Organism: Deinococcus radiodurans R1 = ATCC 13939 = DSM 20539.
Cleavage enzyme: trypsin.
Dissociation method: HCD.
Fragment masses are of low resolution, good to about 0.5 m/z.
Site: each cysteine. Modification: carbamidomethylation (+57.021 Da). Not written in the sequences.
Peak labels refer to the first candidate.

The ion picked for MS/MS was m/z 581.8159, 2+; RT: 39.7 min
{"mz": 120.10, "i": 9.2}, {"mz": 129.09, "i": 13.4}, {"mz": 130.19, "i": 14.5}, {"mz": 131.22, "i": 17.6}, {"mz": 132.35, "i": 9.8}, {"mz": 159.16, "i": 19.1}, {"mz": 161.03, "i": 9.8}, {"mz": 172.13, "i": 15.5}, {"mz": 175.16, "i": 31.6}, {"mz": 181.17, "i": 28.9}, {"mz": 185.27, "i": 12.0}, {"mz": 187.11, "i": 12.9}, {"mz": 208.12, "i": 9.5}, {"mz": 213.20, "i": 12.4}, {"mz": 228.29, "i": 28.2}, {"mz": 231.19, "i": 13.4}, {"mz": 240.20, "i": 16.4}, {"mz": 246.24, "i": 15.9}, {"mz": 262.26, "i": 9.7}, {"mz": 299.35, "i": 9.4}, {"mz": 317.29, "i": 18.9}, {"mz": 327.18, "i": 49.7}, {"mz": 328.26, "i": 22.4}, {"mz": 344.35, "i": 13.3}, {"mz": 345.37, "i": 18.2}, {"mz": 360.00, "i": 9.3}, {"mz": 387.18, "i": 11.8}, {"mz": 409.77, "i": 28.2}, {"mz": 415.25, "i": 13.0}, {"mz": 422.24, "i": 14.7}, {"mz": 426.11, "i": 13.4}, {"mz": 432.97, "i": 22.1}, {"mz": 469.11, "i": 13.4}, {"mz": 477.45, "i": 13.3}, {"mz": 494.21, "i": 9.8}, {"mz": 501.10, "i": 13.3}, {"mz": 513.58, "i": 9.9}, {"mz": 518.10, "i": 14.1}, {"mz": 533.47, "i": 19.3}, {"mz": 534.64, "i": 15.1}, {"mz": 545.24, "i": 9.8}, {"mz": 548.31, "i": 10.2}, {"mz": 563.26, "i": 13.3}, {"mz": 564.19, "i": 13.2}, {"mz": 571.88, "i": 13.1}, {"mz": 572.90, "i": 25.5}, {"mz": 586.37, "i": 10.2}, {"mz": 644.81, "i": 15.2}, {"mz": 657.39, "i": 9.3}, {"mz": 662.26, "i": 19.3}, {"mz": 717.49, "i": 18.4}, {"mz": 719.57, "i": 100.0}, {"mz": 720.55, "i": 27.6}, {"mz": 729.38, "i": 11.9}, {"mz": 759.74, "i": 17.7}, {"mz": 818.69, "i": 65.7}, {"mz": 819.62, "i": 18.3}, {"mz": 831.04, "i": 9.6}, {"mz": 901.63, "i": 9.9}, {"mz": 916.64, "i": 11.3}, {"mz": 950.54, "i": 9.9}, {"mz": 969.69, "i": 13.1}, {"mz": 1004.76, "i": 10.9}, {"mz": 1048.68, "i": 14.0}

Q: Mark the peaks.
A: 175.16 is y1, 533.47 is y4, 719.57 is y6, 818.69 is y7, 1004.76 is y9, 159.16 is b2, 246.24 is b3, 345.37 is b4, 729.38 is b8, 228.29 is b3-H2O, 327.18 is b4-H2O, 131.22 is a2, 317.29 is a4, 572.90 is prec-H2O 2+, 720.55 is y6 13C, 819.62 is y7 13C

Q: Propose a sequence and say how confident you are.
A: SASVVGEVMKR
Estimated confidence: near certain

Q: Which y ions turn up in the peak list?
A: y1, y4, y6, y7 and y9.

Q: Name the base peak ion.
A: m/z 719.57, ion y6, the last 6 residues (GEVMKR), charge 1+.

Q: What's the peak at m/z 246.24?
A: m/z 246.24 is assigned as b3, that is, the first 3 residues (SAS), charge 1+.

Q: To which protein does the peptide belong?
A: DNA gyrase subunit A (gyrA, Q9RT53), residues 62 to 72.